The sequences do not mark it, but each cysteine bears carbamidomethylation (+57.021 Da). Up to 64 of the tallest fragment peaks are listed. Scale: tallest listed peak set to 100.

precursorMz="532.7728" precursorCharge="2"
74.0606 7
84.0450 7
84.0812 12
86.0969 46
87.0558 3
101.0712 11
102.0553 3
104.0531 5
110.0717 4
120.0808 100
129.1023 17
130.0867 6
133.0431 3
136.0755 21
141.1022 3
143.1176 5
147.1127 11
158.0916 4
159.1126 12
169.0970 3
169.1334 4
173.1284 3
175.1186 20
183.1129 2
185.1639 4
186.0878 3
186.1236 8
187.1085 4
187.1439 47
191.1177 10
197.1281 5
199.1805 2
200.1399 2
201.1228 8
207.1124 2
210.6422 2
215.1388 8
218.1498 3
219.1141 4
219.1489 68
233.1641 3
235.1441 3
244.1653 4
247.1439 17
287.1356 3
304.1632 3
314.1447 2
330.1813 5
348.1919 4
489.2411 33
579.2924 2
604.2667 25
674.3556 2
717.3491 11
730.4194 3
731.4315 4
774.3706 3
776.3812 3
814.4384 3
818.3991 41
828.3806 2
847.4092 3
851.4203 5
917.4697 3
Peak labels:
imm. T	74.0606
imm. E-H2O	84.0450
imm. L/I	86.0969
imm. Q	101.0712
imm. E	102.0553
imm. F	120.0808
y1-NH3	158.0916
internal-VT-CO	173.1284
y1	175.1186
internal-VT-H2O	183.1129
internal-GQ	186.0878
internal-TL-CO	187.1439
internal-TL-H2O	197.1281
internal-VT	201.1228
internal-TL	215.1388
a2	219.1489
b2	247.1439
y2-NH3	287.1356
y2	304.1632
b3-H2O	330.1813
b3	348.1919
y4	489.2411
y5	604.2667
y6	717.3491
y7	818.3991
y8	917.4697
Candidates, best first:
  FVTLDGQER: 99%
Formula: C46H73N13O16 | Precursor error: +1.1 ppm

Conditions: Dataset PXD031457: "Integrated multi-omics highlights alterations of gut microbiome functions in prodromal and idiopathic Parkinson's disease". Experimental condition: organism: human gut metagenome; material: feces. Digestion protease: trypsin. The data come from Q Exactive HF.